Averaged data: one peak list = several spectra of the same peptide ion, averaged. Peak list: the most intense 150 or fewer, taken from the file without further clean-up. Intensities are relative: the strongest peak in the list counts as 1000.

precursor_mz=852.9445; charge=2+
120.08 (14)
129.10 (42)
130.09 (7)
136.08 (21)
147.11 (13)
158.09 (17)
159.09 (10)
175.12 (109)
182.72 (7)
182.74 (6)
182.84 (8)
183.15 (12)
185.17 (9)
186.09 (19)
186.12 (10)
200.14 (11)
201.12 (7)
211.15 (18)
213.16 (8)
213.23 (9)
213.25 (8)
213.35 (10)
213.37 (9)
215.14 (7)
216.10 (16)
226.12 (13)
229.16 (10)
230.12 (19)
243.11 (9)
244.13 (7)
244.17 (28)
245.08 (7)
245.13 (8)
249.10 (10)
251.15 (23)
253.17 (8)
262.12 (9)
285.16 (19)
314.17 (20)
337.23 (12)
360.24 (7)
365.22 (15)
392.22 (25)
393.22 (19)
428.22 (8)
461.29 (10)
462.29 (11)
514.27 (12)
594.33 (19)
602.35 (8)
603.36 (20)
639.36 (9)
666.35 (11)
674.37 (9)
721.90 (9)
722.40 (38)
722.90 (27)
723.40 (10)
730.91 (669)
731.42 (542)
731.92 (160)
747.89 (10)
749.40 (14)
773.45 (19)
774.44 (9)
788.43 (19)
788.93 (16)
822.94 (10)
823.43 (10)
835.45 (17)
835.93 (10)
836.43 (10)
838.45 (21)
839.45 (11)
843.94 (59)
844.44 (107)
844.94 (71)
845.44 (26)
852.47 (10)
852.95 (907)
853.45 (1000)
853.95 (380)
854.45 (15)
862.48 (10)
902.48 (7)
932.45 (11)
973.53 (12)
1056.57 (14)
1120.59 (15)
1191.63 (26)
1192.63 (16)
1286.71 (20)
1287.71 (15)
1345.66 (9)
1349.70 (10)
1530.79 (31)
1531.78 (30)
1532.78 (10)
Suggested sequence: EDIRAFAENWLGKR
Conf.: secure
Lower-ranked matches: none found
Elemental formula: C76H117N23O22
Calculated mass: 1703.8744 Da
Explained intensity: 85%
Protein: Succinate--CoA ligase [ADP-forming] subunit beta (sucC, P0A836)
Protein positions: 67-80
Residues the ladder does not order: N9-L11, G12-K13
Peak labels: 175.12: y1, 360.24: y3, 773.45: y6, 902.48: y7, 973.53: y8, 1120.59: y9, 1191.63: y10, 674.37: y11++, 730.91: y12++, 788.43: y13++, 245.08: b2, 514.27: b4, 932.45: b8, 1345.66: b11, 1530.79: b13, 158.09: y1-NH3, 721.90: y12-H2O++, 722.40: y12-NH3++, 843.94: p-H2O++, 844.44: p-NH3++, 852.95: p++, 186.12: int GK, 120.08: immonium F, 159.09: immonium W, 722.90: y12-NH3++ M+1, 723.40: y12-NH3++ M+2, 731.42: y12++ M+1, 731.92: y12++ M+2, 774.44: y6 M+1, 788.93: y13++ M+1, 844.94: p-NH3++ M+1, 845.44: p-NH3++ M+2, 853.45: p++ M+1, 853.95: p++ M+2, 854.45: p++ M+3, 1192.63: y10 M+1, 1531.78: b13 M+1, 1532.78: b13 M+2

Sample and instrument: The sample was taken from Escherichia coli. Dissociation method: HCD.